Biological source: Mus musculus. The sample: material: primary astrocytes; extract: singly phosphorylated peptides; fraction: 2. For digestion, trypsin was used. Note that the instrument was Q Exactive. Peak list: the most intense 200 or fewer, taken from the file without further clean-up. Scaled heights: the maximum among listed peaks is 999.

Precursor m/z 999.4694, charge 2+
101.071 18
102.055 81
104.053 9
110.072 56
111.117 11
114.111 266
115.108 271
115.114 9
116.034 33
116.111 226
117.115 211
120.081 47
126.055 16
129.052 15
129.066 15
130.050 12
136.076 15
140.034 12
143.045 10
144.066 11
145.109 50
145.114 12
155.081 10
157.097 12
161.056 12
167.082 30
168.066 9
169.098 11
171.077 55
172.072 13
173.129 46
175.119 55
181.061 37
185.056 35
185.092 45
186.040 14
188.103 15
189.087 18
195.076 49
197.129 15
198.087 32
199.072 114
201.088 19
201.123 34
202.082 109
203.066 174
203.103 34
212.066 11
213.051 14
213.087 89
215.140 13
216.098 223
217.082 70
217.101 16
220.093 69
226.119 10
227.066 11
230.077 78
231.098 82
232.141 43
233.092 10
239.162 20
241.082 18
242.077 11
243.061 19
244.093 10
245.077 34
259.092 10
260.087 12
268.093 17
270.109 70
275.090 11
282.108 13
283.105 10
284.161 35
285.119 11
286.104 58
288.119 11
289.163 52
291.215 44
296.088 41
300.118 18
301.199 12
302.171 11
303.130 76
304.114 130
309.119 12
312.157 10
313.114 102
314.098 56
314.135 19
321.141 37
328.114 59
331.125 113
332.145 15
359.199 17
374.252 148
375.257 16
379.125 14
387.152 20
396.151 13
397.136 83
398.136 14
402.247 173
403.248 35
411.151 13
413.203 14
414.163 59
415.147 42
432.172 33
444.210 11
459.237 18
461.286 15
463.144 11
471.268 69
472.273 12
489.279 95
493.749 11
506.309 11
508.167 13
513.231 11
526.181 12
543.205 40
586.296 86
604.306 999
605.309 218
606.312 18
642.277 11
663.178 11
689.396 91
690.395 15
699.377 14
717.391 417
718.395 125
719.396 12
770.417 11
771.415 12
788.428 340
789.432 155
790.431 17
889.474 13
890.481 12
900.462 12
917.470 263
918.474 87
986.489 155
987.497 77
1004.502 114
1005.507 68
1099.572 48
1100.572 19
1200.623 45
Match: [+144.1021]-SGLSDLAESLTNDTETNS
Match confidence: 0.99
Mods: an iTRAQ 4-plex tag on the N-terminus | Elemental formula: C77[13C]3H132N21[15N]O37 | Precursor mass error: +2.4 ppm | Cleavages seen: 11 of 17 | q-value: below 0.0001 | From protein: THO complex subunit 1 (Thoc1, Q8R3N6) | Neutral mass: 1996.924 Da
Labelled peaks:
102.06 → immonium E
114.11 → reporter ion
115.11 → reporter ion
115.11 → reporter ion
116.11 → reporter ion
117.12 → reporter ion
145.11 → intact tag
173.13 → int. LS-CO
188.10 → int. TN-CO
189.09 → int. ES-CO
197.13 → int. LT-H2O
198.09 → int. TN-H2O
199.07 → int. ES-H2O
201.09 → int. AE
201.12 → int. LS
202.08 → y(2)-H2O
203.07 → y(2)-NH3
203.10 → int. TE-CO
213.09 → int. TE-H2O
215.14 → int. LT
216.10 → int. TN
217.08 → int. ES
217.10 → int. TN isotope
220.09 → y(2)
230.08 → int. ND
231.10 → int. TE
232.14 → b(1)
270.11 → int. AES-H2O
284.16 → int. SLT-H2O
288.12 → int. AES
289.16 → b(2)
302.17 → int. SLT
303.13 → y(3)-H2O
304.11 → y(3)-NH3
313.11 → int. TND-H2O
314.14 → int. TET-H2O
321.14 → y(3)
331.13 → int. TND
332.15 → int. TET
374.25 → a(3)
375.26 → a(3) isotope
402.25 → b(3)
403.25 → b(3) isotope
432.17 → y(4)-H2O
444.21 → int. LTND
461.29 → a(4)
471.27 → b(4)-H2O
472.27 → b(4)-H2O isotope
489.28 → b(4)
586.30 → b(5)-H2O
604.31 → b(5)
605.31 → b(5) isotope
606.31 → b(5) 2nd isotope
689.40 → a(6)
690.40 → a(6) isotope
699.38 → b(6)-H2O
717.39 → b(6)
718.40 → b(6) isotope
719.40 → b(6) 2nd isotope
770.42 → b(7)-H2O
788.43 → b(7)
789.43 → b(7) isotope
790.43 → b(7) 2nd isotope
889.47 → a(8)
890.48 → a(8) isotope
917.47 → b(8)
918.47 → b(8) isotope
986.49 → b(9)-H2O
987.50 → b(9)-H2O isotope
1004.50 → b(9)
1005.51 → b(9) isotope
1099.57 → b(10)-H2O
1100.57 → b(10)-H2O isotope
1200.62 → b(11)-H2O